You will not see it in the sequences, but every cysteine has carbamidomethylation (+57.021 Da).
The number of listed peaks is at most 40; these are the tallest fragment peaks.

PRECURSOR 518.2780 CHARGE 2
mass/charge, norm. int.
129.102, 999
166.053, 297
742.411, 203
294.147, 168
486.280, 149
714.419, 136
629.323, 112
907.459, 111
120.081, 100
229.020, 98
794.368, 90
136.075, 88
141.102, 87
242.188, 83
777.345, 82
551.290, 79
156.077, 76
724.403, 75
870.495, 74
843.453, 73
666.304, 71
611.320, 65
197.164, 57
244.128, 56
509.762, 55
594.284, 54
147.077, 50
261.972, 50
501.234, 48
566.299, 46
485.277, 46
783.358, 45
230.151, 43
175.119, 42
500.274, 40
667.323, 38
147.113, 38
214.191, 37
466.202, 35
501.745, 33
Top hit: KLQDGSIKM(+15.99)
Posterior probability: 0.99
Next best: -
Modifications: oxidation on M9
Formula: C43H78N12O15S
Theoretical neutral mass: 1034.5430 Da
Mass error: -1.5 ppm
Cleavages seen: 7 of 8
Protein match: Protein-L-isoaspartate(D-aspartate) O-methyltransferase (PCMT1, P22061)
Protein positions: 197-205
Observed mass: 1034.541 Da
Residues the ladder does not order: G5-S6
Matched peaks:
166.053  y1
742.411  b7
294.147  y2
486.280  p-CH4SO++
629.323  b6
907.459  y8
794.368  y7
242.188  b2
777.345  y7-NH3
551.290  y5
724.403  b7-H2O
870.495  b8
843.453  y8-CH4SO
666.304  y6
611.320  b6-H2O
509.762  p-NH3++
485.277  b4
230.151  y2-CH4SO
214.191  a2

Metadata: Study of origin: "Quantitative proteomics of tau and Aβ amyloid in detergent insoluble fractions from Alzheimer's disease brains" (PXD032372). Species: Homo sapiens. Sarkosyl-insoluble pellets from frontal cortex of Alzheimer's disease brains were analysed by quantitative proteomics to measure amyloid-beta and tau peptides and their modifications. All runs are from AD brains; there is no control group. The sample was digested using Lys-N. The fragmentation method was HCD, and the measurements were made on Orbitrap Eclipse.